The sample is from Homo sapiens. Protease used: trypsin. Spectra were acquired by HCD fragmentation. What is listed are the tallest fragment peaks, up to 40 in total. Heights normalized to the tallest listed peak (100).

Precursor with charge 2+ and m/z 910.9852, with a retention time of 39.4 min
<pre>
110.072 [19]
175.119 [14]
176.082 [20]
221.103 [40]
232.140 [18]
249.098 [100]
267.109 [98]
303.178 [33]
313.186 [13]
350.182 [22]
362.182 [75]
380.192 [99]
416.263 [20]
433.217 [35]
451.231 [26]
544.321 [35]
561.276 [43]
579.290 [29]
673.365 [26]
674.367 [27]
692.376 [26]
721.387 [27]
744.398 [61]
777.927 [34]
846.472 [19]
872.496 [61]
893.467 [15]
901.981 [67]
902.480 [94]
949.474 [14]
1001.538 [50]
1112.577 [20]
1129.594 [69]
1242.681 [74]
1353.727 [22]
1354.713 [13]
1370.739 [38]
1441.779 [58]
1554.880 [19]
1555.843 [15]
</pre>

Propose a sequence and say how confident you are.
EHLAQLQEKAEQIAGR
Probability correct: 99%

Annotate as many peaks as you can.
immonium H at 110.072, y1 at 175.119, y2 at 232.140, b2-H2O at 249.098, b2 at 267.109, y3 at 303.178, internal LAQ at 313.186, b3-H2O at 362.182, b3 at 380.192, y4 at 416.263, b4-H2O at 433.217, b4 at 451.231, y5 at 544.321, b5-H2O at 561.276, b5 at 579.290, y6 at 673.365, b6-H2O at 674.367, b6 at 692.376, y13++ at 721.387, y7 at 744.398, y14++ at 777.927, y15++ at 846.472, y8 at 872.496, p-H2O++ at 901.981, p-NH3++ at 902.480, b8 at 949.474, y9 at 1001.538, y10-NH3 at 1112.577, y10 at 1129.594, y11 at 1242.681, y12-NH3 at 1353.727, y12 at 1370.739, y13 at 1441.779

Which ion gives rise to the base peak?
Identity of m/z 249.098: b2-H2O - the first 2 residues (EH), charge 1+ after loss of water.

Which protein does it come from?
Phytanoyl-CoA hydroxylase-interacting protein (PHYHIP, Q92561), residues 118 to 133.

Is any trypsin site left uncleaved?
Missed cleavage count: 1; located after K9.